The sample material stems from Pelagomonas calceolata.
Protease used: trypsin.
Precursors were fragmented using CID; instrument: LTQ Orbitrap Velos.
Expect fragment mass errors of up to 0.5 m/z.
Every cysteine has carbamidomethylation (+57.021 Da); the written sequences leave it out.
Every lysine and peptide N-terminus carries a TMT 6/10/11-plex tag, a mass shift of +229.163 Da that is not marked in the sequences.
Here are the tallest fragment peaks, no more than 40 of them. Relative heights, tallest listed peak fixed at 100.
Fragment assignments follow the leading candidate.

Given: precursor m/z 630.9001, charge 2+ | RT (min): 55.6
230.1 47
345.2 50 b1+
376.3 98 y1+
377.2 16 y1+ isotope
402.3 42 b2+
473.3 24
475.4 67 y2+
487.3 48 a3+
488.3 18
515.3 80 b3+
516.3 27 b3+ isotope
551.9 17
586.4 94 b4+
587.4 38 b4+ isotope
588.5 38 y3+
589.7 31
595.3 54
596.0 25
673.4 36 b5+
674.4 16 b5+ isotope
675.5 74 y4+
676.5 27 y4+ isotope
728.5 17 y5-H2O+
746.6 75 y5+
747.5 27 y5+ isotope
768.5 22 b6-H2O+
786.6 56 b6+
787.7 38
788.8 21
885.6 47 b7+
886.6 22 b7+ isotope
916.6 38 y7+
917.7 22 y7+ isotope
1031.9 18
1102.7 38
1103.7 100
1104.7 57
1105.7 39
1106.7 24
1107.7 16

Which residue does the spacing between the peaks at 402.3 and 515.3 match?
Gap of 113.0 observed, consistent with residue mass 113.1 for leucine or isoleucine (L/I).

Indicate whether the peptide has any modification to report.
Nope.

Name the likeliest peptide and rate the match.
DGLASLVK - 99%

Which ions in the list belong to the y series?
y1, y2, y3, y4, y5 and y7.

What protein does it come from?
Non-specific serine/threonine protein kinase (PCAL00307_LOCUS12326, A0A7S3ZXE1), residues 480 to 487; number of other genes with the same peptide: 1.

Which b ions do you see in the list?
b1, b2, b3, b4, b5, b6 and b7.

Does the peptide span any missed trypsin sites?
No site was missed.